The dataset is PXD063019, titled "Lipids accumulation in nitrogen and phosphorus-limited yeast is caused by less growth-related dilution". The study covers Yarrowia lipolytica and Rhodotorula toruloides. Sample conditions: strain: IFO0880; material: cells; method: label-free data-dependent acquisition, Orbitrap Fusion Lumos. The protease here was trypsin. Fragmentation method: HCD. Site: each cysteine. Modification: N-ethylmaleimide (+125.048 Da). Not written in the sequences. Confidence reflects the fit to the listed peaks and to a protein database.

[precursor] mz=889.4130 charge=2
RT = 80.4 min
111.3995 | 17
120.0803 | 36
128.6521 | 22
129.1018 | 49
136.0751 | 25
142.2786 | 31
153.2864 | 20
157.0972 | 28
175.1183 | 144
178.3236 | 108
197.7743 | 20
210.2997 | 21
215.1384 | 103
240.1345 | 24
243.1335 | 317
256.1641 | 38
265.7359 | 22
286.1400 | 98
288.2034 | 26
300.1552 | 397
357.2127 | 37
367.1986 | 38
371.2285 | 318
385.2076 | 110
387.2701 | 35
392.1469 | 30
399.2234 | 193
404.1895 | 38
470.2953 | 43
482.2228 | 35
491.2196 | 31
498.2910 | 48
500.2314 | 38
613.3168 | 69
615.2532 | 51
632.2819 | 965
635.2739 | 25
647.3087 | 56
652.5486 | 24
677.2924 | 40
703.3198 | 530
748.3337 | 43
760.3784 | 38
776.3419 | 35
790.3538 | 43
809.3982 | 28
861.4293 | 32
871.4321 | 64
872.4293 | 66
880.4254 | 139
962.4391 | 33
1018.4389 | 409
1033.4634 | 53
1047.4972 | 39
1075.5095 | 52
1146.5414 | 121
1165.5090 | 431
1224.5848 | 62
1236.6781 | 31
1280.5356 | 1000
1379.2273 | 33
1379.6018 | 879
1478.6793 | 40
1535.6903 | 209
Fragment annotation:
175.12: y1
404.19: y3
632.28: y5
703.32: y6
1018.44: y8
1165.51: y9
1280.54: y10
1379.60: y11
1478.68: y12
1535.69: y13
243.13: b2
300.16: b3
399.22: b4
498.29: b5
613.32: b6
1075.51: b9
1146.54: b10
615.25: y5-17
215.14: a2
371.23: a4
470.30: a5
129.10: internal GV-28
157.10: internal GV
256.16: internal GVV
286.14: internal EGV
385.21: internal EGVV
392.15: internal DFE
120.08: imm(F)
Proposed peptides:
- IEGVVDFEWAPMNDR: very high
Modified residues: none | Formula: C79H116N20O25S | Calculated mass: 1776.8141 Da | Mass error: -1.5 ppm | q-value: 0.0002 | Protein match: Eukaryotic translation initiation factor 3 subunit B (PRT1, A0A0K3CEB3) | Protein positions: 336-350 | Organism: Rhodotorula toruloides